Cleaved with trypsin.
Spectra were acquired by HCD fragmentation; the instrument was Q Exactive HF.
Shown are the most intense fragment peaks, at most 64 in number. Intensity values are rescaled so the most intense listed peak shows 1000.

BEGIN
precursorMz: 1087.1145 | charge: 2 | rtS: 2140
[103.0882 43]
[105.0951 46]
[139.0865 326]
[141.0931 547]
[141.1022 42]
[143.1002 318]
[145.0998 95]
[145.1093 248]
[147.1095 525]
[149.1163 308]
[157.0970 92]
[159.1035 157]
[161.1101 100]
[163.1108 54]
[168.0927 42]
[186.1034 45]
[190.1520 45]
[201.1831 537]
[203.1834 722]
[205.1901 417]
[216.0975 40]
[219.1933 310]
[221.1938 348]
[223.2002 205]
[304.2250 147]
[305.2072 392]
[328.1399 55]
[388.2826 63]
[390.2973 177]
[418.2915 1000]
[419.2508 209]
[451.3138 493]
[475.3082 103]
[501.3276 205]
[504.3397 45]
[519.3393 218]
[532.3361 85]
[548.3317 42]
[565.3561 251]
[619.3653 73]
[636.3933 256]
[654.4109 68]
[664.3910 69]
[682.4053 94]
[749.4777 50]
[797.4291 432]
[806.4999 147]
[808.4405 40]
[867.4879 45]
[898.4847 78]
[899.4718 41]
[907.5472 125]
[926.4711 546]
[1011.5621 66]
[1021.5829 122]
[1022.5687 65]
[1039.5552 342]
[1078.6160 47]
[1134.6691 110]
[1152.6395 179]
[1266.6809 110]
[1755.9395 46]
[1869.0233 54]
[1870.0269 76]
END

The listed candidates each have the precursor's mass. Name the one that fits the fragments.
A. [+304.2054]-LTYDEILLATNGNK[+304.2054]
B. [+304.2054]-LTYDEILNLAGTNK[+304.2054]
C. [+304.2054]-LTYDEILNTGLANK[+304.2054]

Which one? C, [+304.2054]-LTYDEILNTGLANK[+304.2054].

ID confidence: 99%
Ions assigned:
ion	m/z
b1	418.29
b5	926.47
y1	451.31
b4	797.43
b6	1039.56
y3	636.39
y2	565.36
b2	519.34
b2-18	501.33
b7	1152.64
a1	390.30
y5	806.50
y6	907.55
y7	1021.58
y8	1134.67
b8	1266.68
b3	682.41
y3-17	619.37
b3-18	664.39
a3	654.41
a6	1011.56
y4	749.48
y13	1755.94
y2-17	548.33
internal NT	216.10